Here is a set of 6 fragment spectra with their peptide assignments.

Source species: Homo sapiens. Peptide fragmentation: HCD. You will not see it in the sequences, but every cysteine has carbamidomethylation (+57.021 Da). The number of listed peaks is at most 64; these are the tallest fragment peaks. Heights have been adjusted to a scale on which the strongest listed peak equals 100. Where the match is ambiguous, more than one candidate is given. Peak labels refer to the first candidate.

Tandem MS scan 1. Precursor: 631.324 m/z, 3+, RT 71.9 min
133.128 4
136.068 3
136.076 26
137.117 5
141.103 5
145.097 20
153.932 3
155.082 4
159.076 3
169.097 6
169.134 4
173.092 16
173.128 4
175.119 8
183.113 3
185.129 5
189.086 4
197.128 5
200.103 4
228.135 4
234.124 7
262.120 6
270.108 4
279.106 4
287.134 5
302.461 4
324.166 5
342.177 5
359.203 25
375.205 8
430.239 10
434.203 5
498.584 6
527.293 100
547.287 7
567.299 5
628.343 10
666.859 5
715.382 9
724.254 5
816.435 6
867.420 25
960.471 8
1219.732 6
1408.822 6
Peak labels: 175.12 -> y1 | 359.20 -> y3 | 430.24 -> y4 | 527.29 -> y5 | 628.34 -> y6 | 960.47 -> y10 | 173.09 -> b2 | 287.13 -> b3 | 434.20 -> b4 | 547.29 -> b5 | 342.18 -> y3-NH3 | 155.08 -> b2-H2O | 270.11 -> b3-NH3 | 145.10 -> a2 | 141.10 -> int(PA-CO) | 159.08 -> int(AS) | 169.10 -> int(PA) | 189.09 -> int(ST) | 228.14 -> int(LN) | 234.12 -> int(NF-CO) | 262.12 -> int(NF) | 375.21 -> int(NFL)
Putative peptide: TANFLLNASGSTSTPAPSR
How sure: 0.99
Species: Homo sapiens

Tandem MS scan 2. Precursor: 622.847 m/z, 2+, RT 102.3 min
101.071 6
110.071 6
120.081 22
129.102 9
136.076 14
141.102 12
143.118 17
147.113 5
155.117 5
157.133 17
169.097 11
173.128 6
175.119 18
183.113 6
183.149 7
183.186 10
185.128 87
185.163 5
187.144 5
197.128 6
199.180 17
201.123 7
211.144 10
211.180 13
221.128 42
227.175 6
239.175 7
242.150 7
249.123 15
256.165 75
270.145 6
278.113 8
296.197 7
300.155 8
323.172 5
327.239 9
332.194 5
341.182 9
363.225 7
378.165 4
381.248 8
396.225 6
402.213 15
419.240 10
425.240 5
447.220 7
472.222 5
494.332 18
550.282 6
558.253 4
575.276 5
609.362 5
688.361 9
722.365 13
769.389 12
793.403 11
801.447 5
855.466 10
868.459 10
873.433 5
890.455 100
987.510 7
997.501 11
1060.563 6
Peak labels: 175.12 -> y1 | 419.24 -> y3 | 550.28 -> y4 | 722.37 -> y6 | 793.40 -> y7 | 890.46 -> y8 | 1060.56 -> y10 | 185.13 -> b2 | 256.17 -> b3 | 402.21 -> y3-NH3 | 873.43 -> y8-NH3 | 157.13 -> a2 | 141.10 -> int(PA-CO) | 169.10 -> int(PA) | 197.13 -> int(VP) | 242.15 -> int(AAV) | 270.15 -> int(PAT) | 341.18 -> int(PATA) | 472.22 -> int(PATAM) | 120.08 -> F immonium
Putative peptide: IAAVPATAMPFR
How sure: 0.99
Species: Homo sapiens

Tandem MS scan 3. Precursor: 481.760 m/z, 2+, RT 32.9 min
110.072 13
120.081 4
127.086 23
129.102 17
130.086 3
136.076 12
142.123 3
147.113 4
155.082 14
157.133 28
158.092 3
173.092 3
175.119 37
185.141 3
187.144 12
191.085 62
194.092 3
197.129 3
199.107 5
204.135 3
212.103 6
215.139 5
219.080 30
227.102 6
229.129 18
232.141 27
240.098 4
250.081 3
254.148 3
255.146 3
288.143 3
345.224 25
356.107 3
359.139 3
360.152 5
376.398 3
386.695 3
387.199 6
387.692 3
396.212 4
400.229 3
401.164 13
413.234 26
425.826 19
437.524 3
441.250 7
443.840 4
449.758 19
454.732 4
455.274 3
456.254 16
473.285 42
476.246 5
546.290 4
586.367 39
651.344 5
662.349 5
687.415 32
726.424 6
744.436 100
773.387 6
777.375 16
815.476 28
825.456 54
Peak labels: 175.12 -> y1 | 232.14 -> y2 | 345.22 -> y3 | 473.29 -> y4 | 586.37 -> y5 | 687.42 -> y6 | 744.44 -> y7 | 815.48 -> y8 | 219.08 -> b2 | 158.09 -> y1-NH3 | 455.27 -> y4-H2O | 456.25 -> y4-NH3 | 726.42 -> y7-H2O | 155.08 -> b2-CH4SO | 212.10 -> b3-CH4SO | 359.14 -> b4-H2O | 191.09 -> a2 | 449.76 -> parent-CH4SO^2 | 187.14 -> int(TL-CO) | 197.13 -> int(TL-H2O) | 215.14 -> int(TL)
Putative peptide: M[+15.9949]AGTLQLGR
How sure: 0.90
Species: Homo sapiens

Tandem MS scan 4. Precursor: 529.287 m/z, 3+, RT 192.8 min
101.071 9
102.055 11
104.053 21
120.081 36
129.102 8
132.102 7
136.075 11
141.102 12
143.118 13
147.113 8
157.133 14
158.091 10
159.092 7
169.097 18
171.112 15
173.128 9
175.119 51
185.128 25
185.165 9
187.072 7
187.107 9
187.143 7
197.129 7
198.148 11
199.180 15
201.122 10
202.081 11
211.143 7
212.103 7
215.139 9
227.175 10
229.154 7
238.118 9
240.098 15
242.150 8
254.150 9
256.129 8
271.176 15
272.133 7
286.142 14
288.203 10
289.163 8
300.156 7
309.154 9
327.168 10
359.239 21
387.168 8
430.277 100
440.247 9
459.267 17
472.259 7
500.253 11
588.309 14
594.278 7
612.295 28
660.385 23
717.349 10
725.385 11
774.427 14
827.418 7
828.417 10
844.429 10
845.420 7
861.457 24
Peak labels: 175.12 -> y1 | 288.20 -> y2 | 359.24 -> y3 | 430.28 -> y4 | 660.39 -> y6 | 774.43 -> y7 | 861.46 -> y8 | 171.11 -> b2 | 286.14 -> b3 | 612.30 -> b7 | 725.39 -> b8 | 158.09 -> y1-NH3 | 271.18 -> y2-NH3 | 844.43 -> y8-NH3 | 143.12 -> a2 | 141.10 -> int(PA-CO) | 157.13 -> int(AL-CO) | 169.10 -> int(PA) | 173.13 -> int(LS-CO) | 185.13 -> int(AL) | 201.12 -> int(LS) | 202.08 -> int(SN) | 238.12 -> int(PAS-H2O) | 242.15 -> int(VAA) | 256.13 -> int(PAS) | 327.17 -> int(PASA) | 440.25 -> int(PASAL) | 104.05 -> M immonium
Putative peptide: LGDPASALSNMVAALR
How sure: 0.90
Species: Homo sapiens

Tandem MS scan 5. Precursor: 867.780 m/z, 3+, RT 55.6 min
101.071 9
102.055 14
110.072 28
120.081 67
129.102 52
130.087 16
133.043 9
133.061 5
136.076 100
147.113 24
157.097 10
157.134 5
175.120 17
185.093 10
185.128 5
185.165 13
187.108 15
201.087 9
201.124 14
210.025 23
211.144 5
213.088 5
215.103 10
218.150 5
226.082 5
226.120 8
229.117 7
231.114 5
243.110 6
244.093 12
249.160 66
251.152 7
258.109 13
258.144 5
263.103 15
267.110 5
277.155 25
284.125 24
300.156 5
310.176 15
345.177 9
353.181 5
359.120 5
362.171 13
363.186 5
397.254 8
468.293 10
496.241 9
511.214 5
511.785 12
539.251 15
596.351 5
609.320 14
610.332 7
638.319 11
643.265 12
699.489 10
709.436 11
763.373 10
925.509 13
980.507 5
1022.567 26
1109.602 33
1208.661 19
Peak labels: 147.11 -> y1 | 397.25 -> y3 | 468.29 -> y4 | 596.35 -> y5 | 709.44 -> y6 | 925.51 -> y8 | 1022.57 -> y9 | 511.79 -> y9^2 | 1109.60 -> y10 | 1208.66 -> y11 | 277.16 -> b2 | 539.25 -> b4 | 638.32 -> b5 | 129.10 -> y1-H2O | 130.09 -> y1-NH3 | 249.16 -> a2 | 157.10 -> int(SP-CO) | 185.09 -> int(SP) | 187.11 -> int(VS) | 201.12 -> int(LD-CO) | 215.10 -> int(DV) | 229.12 -> int(LD) | 244.09 -> int(DQ) | 251.15 -> int(HL) | 263.10 -> int(FD) | 359.12 -> int(DQD) | 362.17 -> int(FDV) | 101.07 -> Q immonium | 102.06 -> E immonium | 110.07 -> H immonium | 120.08 -> F immonium | 136.08 -> Y immonium
Putative peptide: YIFDVLDQDGNIVSPSEIQAHLK
How sure: 0.99
Species: Homo sapiens

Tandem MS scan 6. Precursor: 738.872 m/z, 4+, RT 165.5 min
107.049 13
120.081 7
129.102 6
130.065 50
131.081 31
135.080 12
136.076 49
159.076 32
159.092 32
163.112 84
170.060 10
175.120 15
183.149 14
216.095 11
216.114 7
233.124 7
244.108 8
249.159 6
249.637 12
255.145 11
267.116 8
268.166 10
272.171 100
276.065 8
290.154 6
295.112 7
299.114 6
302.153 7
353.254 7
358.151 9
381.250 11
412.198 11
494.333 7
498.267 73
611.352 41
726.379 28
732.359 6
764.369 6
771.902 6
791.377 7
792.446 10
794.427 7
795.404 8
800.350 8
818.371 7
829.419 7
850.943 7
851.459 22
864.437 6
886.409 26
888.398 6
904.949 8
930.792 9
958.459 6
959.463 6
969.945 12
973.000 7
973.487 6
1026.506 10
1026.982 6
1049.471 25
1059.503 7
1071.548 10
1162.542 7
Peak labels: 175.12 -> y1 | 272.17 -> y2 | 498.27 -> y4 | 249.64 -> y4^2 | 611.35 -> y5 | 726.38 -> y6 | 886.41 -> y7 | 1049.47 -> y8 | 771.90 -> y13^2 | 795.40 -> y21^3 | 255.15 -> y2-NH3 | 764.37 -> b7-H2O | 131.08 -> int(TG-CO) | 159.08 -> int(TG) | 216.11 -> int(GW-CO) | 244.11 -> int(GW) | 268.17 -> int(PIG) | 276.07 -> int(CD) | 358.15 -> int(GWN) | 381.25 -> int(IPIG) | 494.33 -> int(PIGLL) | 136.08 -> Y immonium | 159.09 -> W immonium
Putative peptide: CHTGLGRSAGWNIPIGLLYCDLPEPR
How sure: 0.90
Species: Homo sapiens